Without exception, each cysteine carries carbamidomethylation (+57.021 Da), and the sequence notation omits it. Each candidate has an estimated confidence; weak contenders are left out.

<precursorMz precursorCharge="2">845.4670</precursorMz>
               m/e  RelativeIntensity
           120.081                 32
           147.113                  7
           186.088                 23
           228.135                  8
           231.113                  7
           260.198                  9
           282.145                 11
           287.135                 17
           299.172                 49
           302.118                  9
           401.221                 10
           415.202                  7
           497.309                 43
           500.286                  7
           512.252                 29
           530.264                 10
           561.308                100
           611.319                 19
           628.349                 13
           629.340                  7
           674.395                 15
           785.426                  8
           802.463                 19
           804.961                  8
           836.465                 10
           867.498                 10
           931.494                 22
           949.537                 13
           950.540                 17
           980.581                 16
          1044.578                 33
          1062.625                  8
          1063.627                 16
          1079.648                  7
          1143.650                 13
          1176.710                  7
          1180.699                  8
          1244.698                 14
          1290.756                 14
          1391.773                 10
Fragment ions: 147.113 y1, 260.198 y2, 561.308 y5, 674.395 y6, 931.494 y8, 1044.578 y9, 1143.650 y10, 1244.698 y11, 1391.773 y12, 186.088 b2, 299.172 b3, 497.309 y5-CH4SO, 785.426 y7-NH3, 867.498 y8-CH4SO, 980.581 y9-CH4SO, 1079.648 y10-CH4SO, 1180.699 y11-CH4SO, 282.145 b3-NH3, 530.264 b5-NH3, 628.349 b6-H2O, 836.465 parent-H2O^2, 302.118 PGM[+15.9949] internal, 415.202 IPGM[+15.9949] internal, 120.081 immonium F
Best hit: QGLFTVLEQIPGM[+15.9949]IK (prob. 0.99)
PTMs: oxidation on M13 | Chemical formula: C77H128N18O22S | Calculated mass: 1688.9171 Da | Precursor error: +1.4 ppm | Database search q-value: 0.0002 | From protein: Phospholipase B-like (plbd2, A2RV19) | Protein positions: 355-369 | Observed mass: 1688.919 Da

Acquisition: The origin of the sample is Danio rerio. Sample details: material: gastrointestinal tract. Proteolytic enzyme: trypsin. Fragment spectra were generated by HCD and measured on Q Exactive HF.